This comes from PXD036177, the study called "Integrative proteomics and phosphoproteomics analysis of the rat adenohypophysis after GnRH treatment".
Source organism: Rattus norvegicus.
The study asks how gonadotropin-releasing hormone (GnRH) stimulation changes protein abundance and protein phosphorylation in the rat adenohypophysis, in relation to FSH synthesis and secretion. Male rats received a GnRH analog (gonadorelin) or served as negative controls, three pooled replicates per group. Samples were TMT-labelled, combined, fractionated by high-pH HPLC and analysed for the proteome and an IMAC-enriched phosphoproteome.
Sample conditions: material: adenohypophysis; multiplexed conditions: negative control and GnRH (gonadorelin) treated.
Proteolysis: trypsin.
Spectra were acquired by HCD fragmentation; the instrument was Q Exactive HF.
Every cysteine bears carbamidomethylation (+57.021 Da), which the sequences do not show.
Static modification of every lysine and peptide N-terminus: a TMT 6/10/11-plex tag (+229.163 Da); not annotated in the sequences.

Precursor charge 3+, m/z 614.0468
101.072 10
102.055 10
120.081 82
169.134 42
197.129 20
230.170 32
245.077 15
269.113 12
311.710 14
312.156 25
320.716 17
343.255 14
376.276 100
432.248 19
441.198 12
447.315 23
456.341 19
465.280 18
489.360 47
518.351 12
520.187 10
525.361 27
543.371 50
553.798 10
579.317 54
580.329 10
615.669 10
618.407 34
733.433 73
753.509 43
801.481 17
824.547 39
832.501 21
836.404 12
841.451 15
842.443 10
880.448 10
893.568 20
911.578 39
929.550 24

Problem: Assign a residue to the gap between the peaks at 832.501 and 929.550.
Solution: For a gap of 97.049, the match is proline (P), with residue mass 97.053.

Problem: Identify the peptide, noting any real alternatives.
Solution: LISPLASPVDEIK
Confidence: very strong, 99%

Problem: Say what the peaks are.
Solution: 102.06 imm(E); 169.13 int. PV-28; 197.13 int. PV; 230.17 tag ion; 245.08 int. DE; 312.16 int. PVD; 343.26 b1; 376.28 y1; 441.20 int. PVDE; 456.34 b2; 465.28 y6^2; 489.36 y2; 525.36 b3-18; 543.37 b3; 618.41 y3; 733.43 y4; 753.51 b5; 824.55 b6; 832.50 y5; 893.57 b7-18; 911.58 b7; 929.55 y6

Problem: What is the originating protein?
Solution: AT hook containing transcription factor 1 (Ahctf1, A0A0G2K160), residues 2265 to 2277.

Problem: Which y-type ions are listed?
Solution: y1, y2, y3, y4, y5 and y6.

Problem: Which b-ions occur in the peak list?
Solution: b1, b2, b3, b5, b6 and b7.

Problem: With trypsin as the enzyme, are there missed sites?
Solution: None present.